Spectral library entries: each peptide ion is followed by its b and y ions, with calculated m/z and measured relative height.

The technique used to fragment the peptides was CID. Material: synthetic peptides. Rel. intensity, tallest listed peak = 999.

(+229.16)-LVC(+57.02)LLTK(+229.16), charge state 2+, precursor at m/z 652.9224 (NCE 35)
343.254|709 b1+
376.276|340 y1+
442.323|529 b2+
477.323|569 y2+
481.799|10 y6++
590.407|569 y3+
602.353|430 b3+
703.492|350 y4+
715.437|440 b4+
828.521|470 b5+
863.522|999 y5+
929.569|260 b6+
962.591|959 y6+

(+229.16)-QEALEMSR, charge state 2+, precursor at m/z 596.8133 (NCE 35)
175.119|70 y1+
262.151|30 y2+
358.229|220 b1+
393.191|529 y3+
487.271|370 b2+
522.234|60 y4+
558.308|270 b3+
635.318|60 y5+
671.393|320 b4+
706.355|410 y6+
800.435|999 b5+
835.398|310 y7+
931.476|270 b6+
1018.508|240 b7+

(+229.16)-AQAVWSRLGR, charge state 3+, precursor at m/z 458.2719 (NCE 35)
175.119|88 y1+
232.140|59 y2+
294.682|59 y5++
301.207|59 b1+
345.224|191 y3+
387.722|118 y6++
429.266|250 b2+
437.256|73 y7++
472.775|103 y8++
500.303|881 b3+
501.326|206 y4+
514.796|147 b7++
536.804|162 y9++
571.338|500 b8++
588.358|59 y5+
599.371|999 b4+
774.437|59 y6+
785.451|44 b5+

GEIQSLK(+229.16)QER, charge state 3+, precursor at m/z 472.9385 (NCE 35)
175.119|40 y1+
187.071|80 b2+
300.155|100 b3+
304.162|50 y2+
395.243|270 y4++
428.214|130 b4+
432.220|110 y3+
451.785|230 y5++
493.298|100 b7++
495.301|450 y6++
515.246|40 b5+
557.327|70 b8++
559.330|999 y7++
615.872|689 y8++
621.848|50 b9++
628.330|50 b6+

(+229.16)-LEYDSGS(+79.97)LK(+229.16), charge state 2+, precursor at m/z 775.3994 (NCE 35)
343.254|150 b1+
376.276|390 y1+
458.223|50 y6++
472.297|210 b2+
489.360|589 y2+
604.276|90 y8++
635.360|90 b3+
656.358|50 y3+
713.380|150 y4+
750.387|999 b4+
800.412|300 y5+
837.419|60 b5+
894.441|60 b6+
915.439|50 y6+
1061.439|40 b7+
1078.502|100 y7+
1174.523|50 b8+
1207.545|40 y8+

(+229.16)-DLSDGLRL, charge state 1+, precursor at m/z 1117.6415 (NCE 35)
345.197|70 b1+
458.309|549 y4+
573.336|10 y5+
660.367|190 y6+
717.362|20 b5+
773.452|999 y7+
830.446|40 b6+
986.547|170 b7+